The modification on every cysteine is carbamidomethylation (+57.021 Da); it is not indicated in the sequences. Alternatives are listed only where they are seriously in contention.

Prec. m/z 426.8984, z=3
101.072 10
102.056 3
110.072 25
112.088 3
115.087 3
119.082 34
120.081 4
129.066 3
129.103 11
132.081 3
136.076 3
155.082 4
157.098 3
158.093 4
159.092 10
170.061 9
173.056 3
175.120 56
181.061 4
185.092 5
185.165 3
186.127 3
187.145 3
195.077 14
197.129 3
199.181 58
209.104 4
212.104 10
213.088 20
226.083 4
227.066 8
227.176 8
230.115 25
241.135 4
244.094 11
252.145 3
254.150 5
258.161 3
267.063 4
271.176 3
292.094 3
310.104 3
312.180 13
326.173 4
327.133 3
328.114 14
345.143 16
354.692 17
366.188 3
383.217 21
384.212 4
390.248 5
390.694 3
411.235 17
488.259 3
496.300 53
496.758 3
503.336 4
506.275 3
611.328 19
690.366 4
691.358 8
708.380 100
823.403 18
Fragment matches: 175.120: y_1, 312.180: y_2, 383.217: y_3, 496.300: y_4, 611.328: y_5, 708.380: y_6, 354.692: y_6++, 823.403: y_7, 227.176: b_2, 158.093: y_1-NH3, 366.188: y_3-NH3, 690.366: y_6-H2O, 691.358: y_6-NH3, 199.181: a_2, 185.092: internal DP-CO, 209.104: internal AH, 212.104: internal TQ-H2O, 213.088: internal DP, 230.115: internal TQ, 244.094: internal QD, 326.173: internal PDL, 327.133: internal TQD-H2O, 328.114: internal DPD, 345.143: internal TQD, 101.072: imm(Q), 110.072: imm(H), 112.088: imm(R-NH3)
Rank 1: IITQDPDLAHR
Confidence in the match: 0.99
Next best: nothing close
Modifications: none | Theoretical neutral mass: 1277.6728 Da | Backbone bonds with an ion: 8 of 10 | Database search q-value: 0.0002

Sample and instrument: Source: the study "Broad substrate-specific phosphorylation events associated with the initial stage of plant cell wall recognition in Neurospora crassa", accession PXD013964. Sample source (organism): Neurospora crassa. Experimental condition: strain: FGSC 2489; genotype: wild type; medium: Vogel's salts, pre-grown on 2% sucrose; treatment: cellobiose; dose: 0.5%; time: 2 minute. The enzyme used for digestion was trypsin. Instrument = Q Exactive.